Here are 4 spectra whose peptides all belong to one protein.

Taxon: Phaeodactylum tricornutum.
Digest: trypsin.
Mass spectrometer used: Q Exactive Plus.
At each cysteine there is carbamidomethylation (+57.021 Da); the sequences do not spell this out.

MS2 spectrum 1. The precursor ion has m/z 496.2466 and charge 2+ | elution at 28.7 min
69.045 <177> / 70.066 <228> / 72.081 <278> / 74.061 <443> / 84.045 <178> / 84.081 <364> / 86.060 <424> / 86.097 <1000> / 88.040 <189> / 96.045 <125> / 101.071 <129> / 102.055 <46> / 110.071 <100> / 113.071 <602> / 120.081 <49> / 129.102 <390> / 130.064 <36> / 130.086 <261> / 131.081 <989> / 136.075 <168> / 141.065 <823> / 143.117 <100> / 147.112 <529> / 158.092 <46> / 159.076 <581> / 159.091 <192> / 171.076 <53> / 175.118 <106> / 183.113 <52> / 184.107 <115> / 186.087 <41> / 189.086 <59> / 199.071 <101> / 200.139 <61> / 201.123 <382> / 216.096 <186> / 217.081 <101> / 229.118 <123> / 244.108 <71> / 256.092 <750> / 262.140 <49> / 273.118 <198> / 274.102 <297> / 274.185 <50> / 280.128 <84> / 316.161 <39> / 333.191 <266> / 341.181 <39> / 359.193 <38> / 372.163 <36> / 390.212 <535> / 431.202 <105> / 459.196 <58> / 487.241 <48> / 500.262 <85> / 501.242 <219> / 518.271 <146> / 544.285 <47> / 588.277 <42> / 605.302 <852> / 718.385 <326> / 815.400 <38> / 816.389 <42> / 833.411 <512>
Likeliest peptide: GTDLSQGWK
Chance of being right: 0.99
Fragment annotation:
  86.097 imm. L/I
  131.081 a2
  605.302 y5
  141.065 b2-H2O
  256.092 b3-H2O
  159.076 b2
  390.212 y3
  147.112 y1
  833.411 y7
  74.061 imm. T
  129.102 y1-H2O
  201.123 internal LS
  84.081 imm. K-NH3
  718.385 y6
  274.102 b3
  333.191 y2
  130.086 y1-NH3
  501.242 y4-NH3
  273.118 internal SQG
  159.091 imm. W
  88.040 imm. D
  216.096 internal SQ
  84.045 imm. Q-NH3
  518.271 y4
  101.071 imm. Q
  229.118 internal DL
  217.081 internal TD
  199.071 internal TD-H2O
  500.262 y4-H2O
  244.108 internal GW
  189.086 internal TD-CO
  459.196 internal SQGW
  183.113 internal LS-H2O
  487.241 precursor-H2O²⁺
  158.092 internal QG-CO
  816.389 y7-NH3
  588.277 y5-NH3
  186.087 internal QG
  316.161 y2-NH3
  815.400 y7-H2O
  372.163 internal QGW

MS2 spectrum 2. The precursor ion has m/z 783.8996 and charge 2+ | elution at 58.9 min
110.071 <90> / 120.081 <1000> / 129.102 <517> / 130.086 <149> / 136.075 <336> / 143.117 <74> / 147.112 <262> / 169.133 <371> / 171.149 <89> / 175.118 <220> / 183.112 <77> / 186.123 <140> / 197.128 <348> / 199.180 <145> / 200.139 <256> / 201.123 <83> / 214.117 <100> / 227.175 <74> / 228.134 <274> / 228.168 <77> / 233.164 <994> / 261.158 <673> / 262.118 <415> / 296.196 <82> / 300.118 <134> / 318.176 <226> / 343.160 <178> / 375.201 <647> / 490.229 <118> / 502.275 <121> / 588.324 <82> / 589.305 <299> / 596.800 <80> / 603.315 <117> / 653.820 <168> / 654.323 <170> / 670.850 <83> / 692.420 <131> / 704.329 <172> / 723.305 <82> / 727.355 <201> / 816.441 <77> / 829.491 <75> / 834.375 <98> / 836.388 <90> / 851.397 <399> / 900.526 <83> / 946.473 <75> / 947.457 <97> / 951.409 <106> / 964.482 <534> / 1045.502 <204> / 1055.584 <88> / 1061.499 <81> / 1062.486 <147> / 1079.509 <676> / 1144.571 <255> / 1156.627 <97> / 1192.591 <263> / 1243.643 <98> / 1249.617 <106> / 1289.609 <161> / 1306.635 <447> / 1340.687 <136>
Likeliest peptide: IFNLDLFDRDGNK
Chance of being right: 0.99
Fragment annotation:
  120.081 imm. F
  233.164 a2
  1079.509 y9
  261.158 b2
  375.201 b3
  964.482 y8
  129.102 y1-H2O
  1306.635 b11
  262.118 internal FN
  851.397 y7
  589.305 y5
  228.134 internal NL
  1192.591 y10
  147.112 y1
  200.139 internal NL-CO
  318.176 y3
  727.355 y12²⁺
  343.160 internal NLD
  704.329 y6
  654.323 b11²⁺ isotope
  653.820 b11²⁺
  1289.609 b11-NH3
  130.086 y1-NH3
  1062.486 y9-NH3
  490.229 internal FNLD
  603.315 b5
  1249.617 b10
  834.375 y7-NH3
  947.457 y8-NH3
  1061.499 y9-H2O
  596.800 y10²⁺
  946.473 y8-H2O

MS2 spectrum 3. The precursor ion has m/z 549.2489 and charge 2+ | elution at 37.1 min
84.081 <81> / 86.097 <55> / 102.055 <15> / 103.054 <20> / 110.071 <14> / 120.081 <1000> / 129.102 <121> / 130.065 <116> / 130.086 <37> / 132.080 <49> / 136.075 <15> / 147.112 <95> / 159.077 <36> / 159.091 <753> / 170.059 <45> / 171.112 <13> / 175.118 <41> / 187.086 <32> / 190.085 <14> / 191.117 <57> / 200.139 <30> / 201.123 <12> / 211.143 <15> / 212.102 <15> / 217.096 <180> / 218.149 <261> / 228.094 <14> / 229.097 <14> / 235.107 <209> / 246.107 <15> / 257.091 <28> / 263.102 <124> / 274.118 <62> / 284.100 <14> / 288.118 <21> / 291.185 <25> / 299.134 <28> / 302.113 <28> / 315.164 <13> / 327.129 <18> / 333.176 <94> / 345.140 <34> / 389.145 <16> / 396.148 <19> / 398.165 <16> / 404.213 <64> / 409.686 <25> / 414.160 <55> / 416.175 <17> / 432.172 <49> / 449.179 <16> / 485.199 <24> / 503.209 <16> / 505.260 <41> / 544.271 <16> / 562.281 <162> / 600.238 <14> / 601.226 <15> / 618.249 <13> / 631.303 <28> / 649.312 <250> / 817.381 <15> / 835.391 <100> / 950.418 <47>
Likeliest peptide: FDWSGTADAK
Chance of being right: 0.99
Fragment annotation:
  120.081 imm. F
  159.091 imm. W
  218.149 y2
  649.312 y7
  235.107 a2
  562.281 y6
  263.102 b2
  129.102 y1-H2O
  835.391 y8
  147.112 y1
  333.176 y3
  84.081 imm. K-NH3
  404.213 y4
  274.118 internal WS
  950.418 y9
  505.260 y5
  130.086 y1-NH3
  159.077 internal GT
  345.140 internal GTAD
  200.139 y2-H2O
  631.303 y7-H2O
  302.113 internal DW
  409.686 y8-NH3²⁺
  288.118 internal TAD
  544.271 y6-H2O
  389.145 internal DWS
  449.179 b3
  817.381 y8-H2O
  246.107 internal SGT
  315.164 y3-H2O
  201.123 y2-NH3

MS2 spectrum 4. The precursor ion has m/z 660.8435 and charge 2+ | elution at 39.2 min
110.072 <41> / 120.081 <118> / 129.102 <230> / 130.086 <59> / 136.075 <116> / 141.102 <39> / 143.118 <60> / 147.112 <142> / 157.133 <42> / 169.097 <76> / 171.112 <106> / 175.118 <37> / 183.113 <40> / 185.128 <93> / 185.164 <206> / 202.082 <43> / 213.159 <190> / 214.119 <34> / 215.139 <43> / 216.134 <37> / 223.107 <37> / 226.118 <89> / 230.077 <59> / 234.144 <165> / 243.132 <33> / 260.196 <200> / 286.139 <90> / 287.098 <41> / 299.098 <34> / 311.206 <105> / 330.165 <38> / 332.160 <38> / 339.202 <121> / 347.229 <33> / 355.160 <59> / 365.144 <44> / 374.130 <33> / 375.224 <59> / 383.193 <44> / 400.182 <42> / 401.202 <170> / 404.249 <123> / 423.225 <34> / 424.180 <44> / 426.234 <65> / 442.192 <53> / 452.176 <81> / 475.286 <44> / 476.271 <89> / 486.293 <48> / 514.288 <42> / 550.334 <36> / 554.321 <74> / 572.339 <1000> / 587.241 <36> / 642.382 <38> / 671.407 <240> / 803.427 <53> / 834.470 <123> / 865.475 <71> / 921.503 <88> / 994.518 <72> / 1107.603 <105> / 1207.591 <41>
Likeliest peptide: LGDNSYVPAGLSK
Chance of being right: 0.99
Fragment annotation:
  572.339 y6
  671.407 y7
  129.102 y1-H2O
  234.144 y2
  147.112 y1
  404.249 y4
  834.470 y8
  339.202 internal PAGL
  136.075 imm. Y
  171.112 b2
  286.139 b3
  226.118 internal PAG
  921.503 y9
  169.097 internal PA
  426.234 internal PAGLS
  143.118 a2
  130.086 y1-NH3
  230.077 internal DN
  475.286 y5
  365.144 internal NSY
  202.082 internal NS
  400.182 b4
  287.098 internal GDN
  1207.591 y12
  141.102 internal PA-CO
  216.134 y2-H2O
  374.130 internal GDNS
  347.229 y3

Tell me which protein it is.
Uncharacterized protein (PHATR_46917, B5Y470).

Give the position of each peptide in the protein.
IFNLDLFDRDGNK (38-50), LGDNSYVPAGLSK (64-76), GTDLSQGWK (115-123), FDWSGTADAK (137-146).

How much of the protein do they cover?
45 of its 194 residues (23%).